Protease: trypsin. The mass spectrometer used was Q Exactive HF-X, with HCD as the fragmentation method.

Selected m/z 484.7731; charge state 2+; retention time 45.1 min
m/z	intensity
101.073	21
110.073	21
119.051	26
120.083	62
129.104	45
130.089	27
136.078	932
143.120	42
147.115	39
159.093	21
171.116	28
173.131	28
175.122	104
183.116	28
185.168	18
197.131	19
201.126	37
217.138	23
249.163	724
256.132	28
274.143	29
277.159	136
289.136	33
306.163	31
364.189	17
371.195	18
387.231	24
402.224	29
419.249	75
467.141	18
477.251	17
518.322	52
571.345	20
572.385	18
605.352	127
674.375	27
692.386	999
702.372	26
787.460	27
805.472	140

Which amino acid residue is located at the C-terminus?
That is arginine (R).

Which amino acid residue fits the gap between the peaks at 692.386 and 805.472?
The gap amounts to 113.086; the matching residue is leucine or isoleucine (L/I) at residue mass 113.084.

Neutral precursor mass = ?
Neutral mass = 2 × (m/z − 1.00728) = 967.532 Da.

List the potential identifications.
YLSSVLMR - probable

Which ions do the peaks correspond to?
immonium Y (136.08), int(LS-CO) (173.13), y1 (175.12), int(LS-H2O) (183.12), int(LS) (201.13), a2 (249.16), int(SSV-H2O) (256.13), int(SSV) (274.14), b2 (277.16), y2-NH3 (289.14), y2 (306.16), b3 (364.19), int(LSSV) (387.23), y3-NH3 (402.22), y3 (419.25), y4 (518.32), y5 (605.35), y6-H2O (674.38), y6 (692.39), y7-H2O (787.46), y7 (805.47)

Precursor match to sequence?
Using the theoretical m/z of 484.7653, one obtains an error of +16.0 ppm.